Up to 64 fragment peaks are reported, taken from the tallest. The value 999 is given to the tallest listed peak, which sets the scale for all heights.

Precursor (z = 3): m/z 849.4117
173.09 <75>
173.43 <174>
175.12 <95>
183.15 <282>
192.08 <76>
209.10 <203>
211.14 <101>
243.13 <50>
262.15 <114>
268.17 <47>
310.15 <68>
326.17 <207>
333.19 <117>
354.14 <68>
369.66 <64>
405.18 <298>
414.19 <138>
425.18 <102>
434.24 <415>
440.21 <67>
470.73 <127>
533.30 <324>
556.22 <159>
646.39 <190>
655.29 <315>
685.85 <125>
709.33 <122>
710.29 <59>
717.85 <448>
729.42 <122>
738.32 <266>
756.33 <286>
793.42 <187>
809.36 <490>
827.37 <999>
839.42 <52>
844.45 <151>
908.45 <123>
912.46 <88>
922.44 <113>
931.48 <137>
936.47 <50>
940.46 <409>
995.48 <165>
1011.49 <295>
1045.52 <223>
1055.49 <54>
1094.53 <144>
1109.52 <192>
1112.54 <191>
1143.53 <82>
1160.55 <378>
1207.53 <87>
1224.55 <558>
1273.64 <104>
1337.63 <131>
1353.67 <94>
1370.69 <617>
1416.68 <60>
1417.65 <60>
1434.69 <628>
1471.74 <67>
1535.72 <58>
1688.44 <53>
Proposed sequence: AHTDMVTAIATPIDNSDM[+15.9949]IVTASR [secure]
PTMs: oxidation on M18
Formula: C105H176N30O39S2
Theoretical neutral mass: 2545.2152 Da
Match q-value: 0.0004
Assigned peaks: 827.37 (b8) | 1434.69 (y13) | 1370.69 (y13-CH4SO) | 1224.55 (y11) | 809.36 (b8-H2O) | 717.85 (y13^2+) | 434.24 (y4) | 940.46 (b9) | 1160.55 (y22-H2O^2+) | 533.30 (y5) | 655.29 (b6) | 405.18 (b8-H2O^2+) | 1011.49 (b10) | 756.33 (b7) | 183.15 (internal PI-CO) | 738.32 (b7-H2O) | 1045.52 (y10-CH4SO) | 326.17 (internal PID) | 209.10 (b2) | 1109.52 (y10) | 1112.54 (b11) | 646.39 (y6) | 793.42 (y7) | 995.48 (y9) | 556.22 (b5) | 844.45 (y8-CH4SO) | 1094.53 (b11-H2O) | 414.19 (b8^2+) | 931.48 (y9-CH4SO) | 1337.63 (y12) | 470.73 (b9^2+) | 685.85 (y13-CH4SO^2+) | 908.45 (y8) | 729.42 (y7-CH4SO) | 709.33 (y13-NH3^2+) | 333.19 (y3) | 262.15 (y2) | 922.44 (b9-H2O) | 1273.64 (y12-CH4SO) | 425.18 (b4) | 211.14 (internal PI) | 175.12 (y1) | 912.46 (a9) | 1207.53 (y11-NH3) | 173.09 (internal TA) | 310.15 (b3) | 354.14 (internal HTD) | 1471.74 (y14-CH4SO) | 440.21 (internal PIDN) | 369.66 (b7-H2O^2+) | 1417.65 (y13-NH3) | 1416.68 (y13-H2O)

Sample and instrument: Peptides were produced with trypsin as the protease. Mass spectrometer Orbitrap Fusion, fragmentation HCD.